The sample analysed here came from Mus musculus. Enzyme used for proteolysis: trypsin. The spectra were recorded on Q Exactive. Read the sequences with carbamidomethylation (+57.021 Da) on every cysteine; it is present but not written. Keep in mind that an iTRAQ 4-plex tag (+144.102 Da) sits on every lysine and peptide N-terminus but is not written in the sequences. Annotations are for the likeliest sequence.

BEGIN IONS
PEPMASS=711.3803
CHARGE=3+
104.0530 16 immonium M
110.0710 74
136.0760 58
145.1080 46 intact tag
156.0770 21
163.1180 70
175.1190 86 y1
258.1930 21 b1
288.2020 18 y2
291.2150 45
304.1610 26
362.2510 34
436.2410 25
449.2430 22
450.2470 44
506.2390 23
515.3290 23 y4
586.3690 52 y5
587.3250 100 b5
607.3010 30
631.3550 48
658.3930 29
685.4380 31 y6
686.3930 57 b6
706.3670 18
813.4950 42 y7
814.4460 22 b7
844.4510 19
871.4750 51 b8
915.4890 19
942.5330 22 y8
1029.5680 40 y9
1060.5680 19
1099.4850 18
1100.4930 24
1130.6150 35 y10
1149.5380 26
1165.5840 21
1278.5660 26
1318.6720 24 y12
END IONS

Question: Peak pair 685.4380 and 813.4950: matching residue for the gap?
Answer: The spacing of 128.0570 matches glutamine (Q), whose residue mass is 128.0586.

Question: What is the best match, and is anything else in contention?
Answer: {"IGGTNVQGMTSEQVAQVLR": 0.99}

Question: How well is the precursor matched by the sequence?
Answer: Calculated m/z: 711.3799; error: +0.6 ppm.